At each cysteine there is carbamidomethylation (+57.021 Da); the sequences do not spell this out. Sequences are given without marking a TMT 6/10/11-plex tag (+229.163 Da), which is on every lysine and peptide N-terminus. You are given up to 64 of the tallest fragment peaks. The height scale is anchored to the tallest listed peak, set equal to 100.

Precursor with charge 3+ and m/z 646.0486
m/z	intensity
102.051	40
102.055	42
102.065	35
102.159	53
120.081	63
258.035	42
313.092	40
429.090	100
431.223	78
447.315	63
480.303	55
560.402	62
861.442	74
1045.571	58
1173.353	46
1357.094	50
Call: TGMNVELAFLAIAK, 0.90
Modifications: only the fixed ones | Chemical formula: C83[13C]8H152N18[15N]2O23S | Theoretical neutral mass: 1935.1269 Da | Mass error: -1.5 ppm | Matched intensity: 40% | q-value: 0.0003 | Protein: small monomeric GTPase (Rab37, A0A8I6ALE4) | Precursor neutral mass: 1935.124 Da | Residues whose order the peaks leave open: T1-E6, L7-A8, F9-A11, A13-K14
Matched peaks:
- y(2), 447.315
- y(3), 560.402
- b(6), 861.442
- b(8), 1045.571
- imm E, 102.055
- imm F, 120.081

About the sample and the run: Species sampled: Rattus norvegicus. Sample conditions: strain: INS-1E; material: cell lysate; medium: Krebs-Ringer bicarbonate HEPES buffer; multiplexed conditions: high glucose 16.7 mM and low glucose 2.5 mM at 5, 30 and 60 min. Peptides were produced with trypsin as the protease. The instrument was LTQ Orbitrap Elite.